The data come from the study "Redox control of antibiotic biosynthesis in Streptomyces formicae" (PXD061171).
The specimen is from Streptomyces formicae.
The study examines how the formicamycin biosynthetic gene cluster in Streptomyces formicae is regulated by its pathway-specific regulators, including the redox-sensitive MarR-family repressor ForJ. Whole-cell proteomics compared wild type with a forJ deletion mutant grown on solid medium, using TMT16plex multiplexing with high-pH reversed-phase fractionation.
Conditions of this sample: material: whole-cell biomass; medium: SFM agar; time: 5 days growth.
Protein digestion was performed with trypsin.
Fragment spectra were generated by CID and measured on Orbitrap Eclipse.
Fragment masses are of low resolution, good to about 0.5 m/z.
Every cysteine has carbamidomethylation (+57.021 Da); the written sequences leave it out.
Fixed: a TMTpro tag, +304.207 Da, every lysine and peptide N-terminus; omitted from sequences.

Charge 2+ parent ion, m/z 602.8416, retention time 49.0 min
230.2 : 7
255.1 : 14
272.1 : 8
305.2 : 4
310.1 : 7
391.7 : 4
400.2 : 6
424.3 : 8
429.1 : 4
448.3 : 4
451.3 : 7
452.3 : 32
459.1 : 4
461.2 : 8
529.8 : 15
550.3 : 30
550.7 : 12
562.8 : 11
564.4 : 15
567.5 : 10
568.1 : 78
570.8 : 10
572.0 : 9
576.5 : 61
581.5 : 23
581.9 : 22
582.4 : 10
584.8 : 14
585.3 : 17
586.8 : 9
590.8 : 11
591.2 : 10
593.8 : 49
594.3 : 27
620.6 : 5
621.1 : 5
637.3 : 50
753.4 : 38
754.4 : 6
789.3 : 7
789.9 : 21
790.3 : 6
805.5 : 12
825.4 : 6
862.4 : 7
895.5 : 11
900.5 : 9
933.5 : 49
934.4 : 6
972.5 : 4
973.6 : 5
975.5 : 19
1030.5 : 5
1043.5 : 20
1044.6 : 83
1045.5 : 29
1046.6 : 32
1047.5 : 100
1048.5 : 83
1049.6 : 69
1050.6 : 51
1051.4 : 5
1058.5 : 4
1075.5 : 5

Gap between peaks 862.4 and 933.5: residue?
Observed difference: 71.1. Matching residue: alanine (A). Residue mass: 71.0.

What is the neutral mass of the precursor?
1203.669 Da, found by subtracting 1.00728 from the m/z and multiplying the difference by 2.

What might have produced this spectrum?
FGQPAGAPR
Confidence: near certain, 99%

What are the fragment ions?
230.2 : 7 [none]
255.1 : 14 [y2-NH3]
272.1 : 8 [y2]
305.2 : 4 [none]
310.1 : 7 [none]
391.7 : 4 [none]
400.2 : 6 [y4]
424.3 : 8 [a1]
429.1 : 4 [none]
448.3 : 4 [none]
451.3 : 7 [none]
452.3 : 32 [b1]
459.1 : 4 [none]
461.2 : 8 [none]
529.8 : 15 [none]
550.3 : 30 [none]
550.7 : 12 [none]
562.8 : 11 [none]
564.4 : 15 [none]
567.5 : 10 [none]
568.1 : 78 [y6]
570.8 : 10 [none]
572.0 : 9 [none]
576.5 : 61 [none]
581.5 : 23 [none]
581.9 : 22 [none]
582.4 : 10 [none]
584.8 : 14 [none]
585.3 : 17 [none]
586.8 : 9 [none]
590.8 : 11 [none]
591.2 : 10 [none]
593.8 : 49 [precursor-H2O^2+]
594.3 : 27 [none]
620.6 : 5 [none]
621.1 : 5 [none]
637.3 : 50 [b3]
753.4 : 38 [y8]
754.4 : 6 [y8 13C]
789.3 : 7 [none]
789.9 : 21 [none]
790.3 : 6 [none]
805.5 : 12 [b5]
825.4 : 6 [none]
862.4 : 7 [b6]
895.5 : 11 [none]
900.5 : 9 [none]
933.5 : 49 [b7]
934.4 : 6 [b7 13C]
972.5 : 4 [none]
973.6 : 5 [none]
975.5 : 19 [none]
1030.5 : 5 [b8]
1043.5 : 20 [none]
1044.6 : 83 [none]
1045.5 : 29 [none]
1046.6 : 32 [none]
1047.5 : 100 [none]
1048.5 : 83 [none]
1049.6 : 69 [none]
1050.6 : 51 [none]
1051.4 : 5 [none]
1058.5 : 4 [none]
1075.5 : 5 [none]

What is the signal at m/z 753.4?
For m/z 753.4, the assignment is y8: the last 8 residues (GQPAGAPR), charge 1+.

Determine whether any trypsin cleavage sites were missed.
The peptide contains none.

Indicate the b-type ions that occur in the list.
b1, b3, b5, b6, b7 and b8.

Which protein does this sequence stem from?
Glutamine-dependent NAD(+) synthetase (nadE, A0A291Q706), residues 101 to 109.